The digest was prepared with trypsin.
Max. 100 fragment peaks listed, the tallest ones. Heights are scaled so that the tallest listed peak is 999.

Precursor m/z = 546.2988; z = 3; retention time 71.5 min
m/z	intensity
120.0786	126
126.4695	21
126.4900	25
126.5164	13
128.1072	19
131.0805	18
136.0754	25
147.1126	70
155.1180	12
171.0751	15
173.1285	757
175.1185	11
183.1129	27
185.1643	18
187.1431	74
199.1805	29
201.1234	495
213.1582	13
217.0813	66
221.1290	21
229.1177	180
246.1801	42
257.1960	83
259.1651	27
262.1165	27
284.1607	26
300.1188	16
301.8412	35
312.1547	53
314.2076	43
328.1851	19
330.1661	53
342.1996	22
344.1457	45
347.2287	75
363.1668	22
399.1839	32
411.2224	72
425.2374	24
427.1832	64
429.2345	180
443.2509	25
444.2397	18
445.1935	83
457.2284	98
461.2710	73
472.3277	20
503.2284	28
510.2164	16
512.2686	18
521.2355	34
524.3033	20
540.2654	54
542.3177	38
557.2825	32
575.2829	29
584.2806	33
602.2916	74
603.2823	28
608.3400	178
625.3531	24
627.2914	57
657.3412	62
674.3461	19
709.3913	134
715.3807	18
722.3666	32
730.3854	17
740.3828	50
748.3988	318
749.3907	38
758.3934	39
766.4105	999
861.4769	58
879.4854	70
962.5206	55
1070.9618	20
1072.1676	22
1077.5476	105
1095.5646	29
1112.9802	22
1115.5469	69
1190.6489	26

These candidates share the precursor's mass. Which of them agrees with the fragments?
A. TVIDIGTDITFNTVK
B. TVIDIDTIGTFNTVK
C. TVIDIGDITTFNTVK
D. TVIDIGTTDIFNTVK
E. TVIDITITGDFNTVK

B, sequence TVIDIDTIGTFNTVK.

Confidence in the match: confident
Marked peaks: immonium F = 120.0786 | y1 = 147.1126 | a2 = 173.1285 | b2-H2O = 183.1129 | VI-CO internal = 185.1643 | b2 = 201.1234 | VI internal = 213.1582 | DT internal = 217.0813 | ID internal = 229.1177 | y2 = 246.1801 | FN internal = 262.1165 | IDT-H2O internal = 312.1547 | b3 = 314.2076 | VID internal = 328.1851 | IDT internal = 330.1661 | IDI internal = 342.1996 | DID internal = 344.1457 | y3 = 347.2287 | TFN internal = 363.1668 | b4-H2O = 411.2224 | b4 = 429.2345 | IDTI internal = 443.2509 | DIDT internal = 445.1935 | IDID internal = 457.2284 | y4 = 461.2710 | b5-H2O = 524.3033 | b5 = 542.3177 | y5 = 608.3400 | b6 = 657.3412 | y6 = 709.3913 | b7-H2O = 740.3828 | y7-H2O = 748.3988 | b7 = 758.3934 | y7 = 766.4105 | y8-H2O = 861.4769 | y8 = 879.4854 | y10-H2O = 1077.5476 | y10 = 1095.5646 | y11-H2O = 1190.6489